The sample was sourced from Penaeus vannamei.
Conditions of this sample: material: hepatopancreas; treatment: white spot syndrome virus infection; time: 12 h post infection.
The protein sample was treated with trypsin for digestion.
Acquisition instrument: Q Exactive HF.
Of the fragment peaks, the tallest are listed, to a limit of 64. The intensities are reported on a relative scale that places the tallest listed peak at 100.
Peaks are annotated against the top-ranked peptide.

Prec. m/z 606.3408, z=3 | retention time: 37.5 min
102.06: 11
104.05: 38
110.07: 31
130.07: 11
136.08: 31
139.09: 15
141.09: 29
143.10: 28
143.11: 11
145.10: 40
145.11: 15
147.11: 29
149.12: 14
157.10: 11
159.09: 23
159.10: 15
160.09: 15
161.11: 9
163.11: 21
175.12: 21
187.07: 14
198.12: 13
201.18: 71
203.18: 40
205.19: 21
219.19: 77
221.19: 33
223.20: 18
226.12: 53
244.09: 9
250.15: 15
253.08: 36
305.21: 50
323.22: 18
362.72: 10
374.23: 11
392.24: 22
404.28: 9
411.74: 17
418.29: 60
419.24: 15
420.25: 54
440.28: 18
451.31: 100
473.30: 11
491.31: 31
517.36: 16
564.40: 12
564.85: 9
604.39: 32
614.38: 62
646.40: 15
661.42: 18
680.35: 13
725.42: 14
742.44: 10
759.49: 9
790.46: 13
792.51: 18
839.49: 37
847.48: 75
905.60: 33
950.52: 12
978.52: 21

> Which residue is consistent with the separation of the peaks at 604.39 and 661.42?
The distance between the peaks is 57.03, which fits the residue mass of glycine (G), 57.02.

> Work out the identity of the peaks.
| m/z | ion |
|---|---|
| 451.31 | y1+ |
| 614.38 | y2+ |
| 742.44 | y3+ |
| 839.49 | y4+ |
| 420.25 | y4++ |
| 392.24 | b1+ |
| 491.31 | b2+ |
| 604.39 | b3+ |
| 661.42 | b4+ |
| 790.46 | b5+ |
| 847.48 | b6+ |
| 978.52 | b7+ |
| 725.42 | y3-NH3+ |
| 411.74 | y4-NH3++ |
| 473.30 | b2-H2O+ |
| 950.52 | a7+ |
| 244.09 | int GEG |
| 102.06 | E immonium |
| 104.05 | M immonium |
| 136.08 | Y immonium |

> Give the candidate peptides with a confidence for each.
[+304.2054]-SVLGEGMPQYK[+304.2054] (confident)

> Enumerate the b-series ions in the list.
b1, b2, b3, b4, b5, b6 and b7.

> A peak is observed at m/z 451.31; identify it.
At m/z 451.31 the ion is y1+, which denotes the last residue (K), charge 1+.

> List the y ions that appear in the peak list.
y1, y2, y3 and y4.

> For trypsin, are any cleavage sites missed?
Zero.